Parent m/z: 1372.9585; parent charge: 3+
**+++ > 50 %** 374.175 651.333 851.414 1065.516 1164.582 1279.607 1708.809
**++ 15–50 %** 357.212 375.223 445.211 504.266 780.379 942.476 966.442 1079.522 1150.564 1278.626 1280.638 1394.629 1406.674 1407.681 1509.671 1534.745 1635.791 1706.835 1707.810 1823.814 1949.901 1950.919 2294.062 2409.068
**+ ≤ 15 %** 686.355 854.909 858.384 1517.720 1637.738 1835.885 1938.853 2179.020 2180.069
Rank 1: LMEIAQQQHAQQQTAGADASAN[+0.9840]N[+0.9840]AKDDDVVDAEFEEVK (more likely than not); else LMEIAQQQHAQQQTAGADASANN[+0.9840]AKDDDVVDAEFEEVK picked at isotope +1 (less likely)
Either deamidation, or the instrument picked a heavier isotope.
Peaks accounted for (best match): 357.21 y(3)-H2O, 374.18 b(3), 375.22 y(3), 445.21 int. MEIA, 504.27 y(4), 651.33 y(5), 686.36 b(6), 780.38 y(6), 851.41 y(7), 854.91 y(15)(2+), 942.48 b(8), 966.44 y(8), 1065.52 y(9), 1079.52 b(9), 1150.56 b(10), 1164.58 y(10), 1278.63 b(11), 1279.61 y(11), 1394.63 y(12), 1406.67 b(12), 1407.68 b(12) 13C, 1509.67 y(13), 1517.72 b(13)-NH3, 1534.75 b(13), 1635.79 b(14), 1637.74 y(14), 1706.84 b(15), 1708.81 y(15), 1823.81 y(16), 1938.85 y(17), 1949.90 b(18), 1950.92 b(18) 13C, 2179.02 b(21), 2294.06 b(22), 2409.07 b(23)

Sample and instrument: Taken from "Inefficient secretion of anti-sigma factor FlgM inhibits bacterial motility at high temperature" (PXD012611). Taxon: Escherichia coli. Sample details: run type: fraction series; material: cells; pool: peptides of all growth temperatures (37°C and 42°C); extract: high pH reversed-phase peptide fraction. The digesting enzyme was trypsin. The peptides were measured on Q Exactive.